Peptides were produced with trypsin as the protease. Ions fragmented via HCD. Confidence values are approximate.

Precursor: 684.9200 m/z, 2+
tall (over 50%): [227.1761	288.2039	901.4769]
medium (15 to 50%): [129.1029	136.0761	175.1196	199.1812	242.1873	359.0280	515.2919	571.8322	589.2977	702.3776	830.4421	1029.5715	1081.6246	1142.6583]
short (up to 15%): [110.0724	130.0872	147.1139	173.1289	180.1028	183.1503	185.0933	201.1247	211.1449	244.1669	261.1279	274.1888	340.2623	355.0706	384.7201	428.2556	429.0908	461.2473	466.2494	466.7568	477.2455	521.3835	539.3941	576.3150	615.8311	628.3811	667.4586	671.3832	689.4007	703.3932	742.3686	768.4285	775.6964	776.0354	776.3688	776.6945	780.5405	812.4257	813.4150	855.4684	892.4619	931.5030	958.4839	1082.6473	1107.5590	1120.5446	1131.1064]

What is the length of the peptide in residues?
12 residues in total.

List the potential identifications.
LIIKAQLGEDIR (probable)

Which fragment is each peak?
* 175.1196 = y1
* 199.1812 = a2
* 227.1761 = b2
* 242.1873 = int IK
* 288.2039 = y2
* 340.2623 = b3
* 515.2919 = y9(2+)
* 521.3835 = b5-18
* 539.3941 = b5
* 571.8322 = y10(2+)
* 589.2977 = y5
* 628.3811 = y11(2+)
* 667.4586 = b6
* 702.3776 = y6
* 780.5405 = b7
* 812.4257 = y7-18
* 813.4150 = y7-17
* 830.4421 = y7
* 901.4769 = y8
* 1029.5715 = y9
* 1081.6246 = b10
* 1142.6583 = y10

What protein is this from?
Protein TFG (TFG, Q92734), residues 11 to 22.

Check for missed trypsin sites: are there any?
1, namely after K4.

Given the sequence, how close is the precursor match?
The computed m/z is 684.9141; the error is therefore +8.6 ppm.